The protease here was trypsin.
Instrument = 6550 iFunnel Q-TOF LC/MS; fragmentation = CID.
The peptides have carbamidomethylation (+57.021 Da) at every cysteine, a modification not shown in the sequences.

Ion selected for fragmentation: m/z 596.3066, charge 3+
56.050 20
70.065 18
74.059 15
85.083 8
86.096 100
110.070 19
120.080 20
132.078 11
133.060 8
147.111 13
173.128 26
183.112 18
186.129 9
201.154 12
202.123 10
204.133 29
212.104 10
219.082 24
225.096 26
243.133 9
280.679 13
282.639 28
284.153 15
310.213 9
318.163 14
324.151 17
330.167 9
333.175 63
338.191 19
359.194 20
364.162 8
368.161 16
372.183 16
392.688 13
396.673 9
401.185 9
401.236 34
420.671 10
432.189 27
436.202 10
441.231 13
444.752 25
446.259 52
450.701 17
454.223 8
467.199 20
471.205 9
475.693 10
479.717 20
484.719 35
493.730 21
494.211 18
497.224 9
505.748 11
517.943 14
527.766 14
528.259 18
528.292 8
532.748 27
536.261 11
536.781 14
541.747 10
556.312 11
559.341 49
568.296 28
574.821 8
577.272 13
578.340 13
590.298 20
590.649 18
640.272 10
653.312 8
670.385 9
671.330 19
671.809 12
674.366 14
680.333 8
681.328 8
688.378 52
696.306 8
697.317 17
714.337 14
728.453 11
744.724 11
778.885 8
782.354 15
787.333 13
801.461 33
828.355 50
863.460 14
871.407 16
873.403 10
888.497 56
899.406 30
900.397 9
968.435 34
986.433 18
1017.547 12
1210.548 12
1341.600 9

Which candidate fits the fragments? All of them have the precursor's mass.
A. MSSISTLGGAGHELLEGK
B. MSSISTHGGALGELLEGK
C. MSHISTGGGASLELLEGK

Answer: C, MSHISTGGGASLELLEGK. Totals of matched b and y ions: 9 for A, 10 for B and 18 for C.

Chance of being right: 0.99
Interpreted peaks: 74.059 y1^2 | 86.096 immonium L/I | 110.070 immonium H | 147.111 y1 | 204.133 y2 | 219.082 b2 | 225.096 internal SH | 243.133 internal LE | 333.175 y3 | 401.236 y7^2 | 444.752 y8^2 | 446.259 y4 | 484.719 b11-H2O^2 | 493.730 b11^2 | 528.292 y11-H2O^2 | 559.341 y5 | 590.298 precursor-H2O^3 | 670.385 y6-H2O | 671.330 b14^2 | 688.378 y6 | 696.306 b7-H2O | 714.337 b7 | 801.461 y7 | 828.355 b9 | 871.407 a10 | 888.497 y8 | 899.406 b10 | 968.435 b11-H2O | 986.433 b11 | 1210.548 b13-H2O